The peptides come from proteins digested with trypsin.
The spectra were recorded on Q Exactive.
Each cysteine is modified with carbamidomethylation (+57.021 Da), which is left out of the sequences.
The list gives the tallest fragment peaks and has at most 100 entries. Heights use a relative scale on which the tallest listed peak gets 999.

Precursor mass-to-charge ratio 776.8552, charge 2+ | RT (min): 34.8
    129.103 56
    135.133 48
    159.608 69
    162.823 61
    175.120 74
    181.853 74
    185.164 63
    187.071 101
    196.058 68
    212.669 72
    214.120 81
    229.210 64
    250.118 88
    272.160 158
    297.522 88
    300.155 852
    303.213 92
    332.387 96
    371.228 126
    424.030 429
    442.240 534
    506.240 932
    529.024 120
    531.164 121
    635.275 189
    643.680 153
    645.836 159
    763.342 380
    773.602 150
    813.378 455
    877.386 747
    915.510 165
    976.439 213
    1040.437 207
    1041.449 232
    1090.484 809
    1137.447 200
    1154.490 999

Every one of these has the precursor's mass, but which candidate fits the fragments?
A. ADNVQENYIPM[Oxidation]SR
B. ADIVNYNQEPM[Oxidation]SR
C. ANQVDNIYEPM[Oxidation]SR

Option B.

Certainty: secure
Matched peaks: y1 = 175.120, y4 = 506.240, y5 = 635.275, y6 = 763.342, y7 = 877.386, y8 = 1040.437, y9 = 1154.490, b2 = 187.071, b3 = 300.155, y4-CH4SO = 442.240, y9-NH3 = 1137.447, a3 = 272.160, int(VN) = 214.120, y8 isotope = 1041.449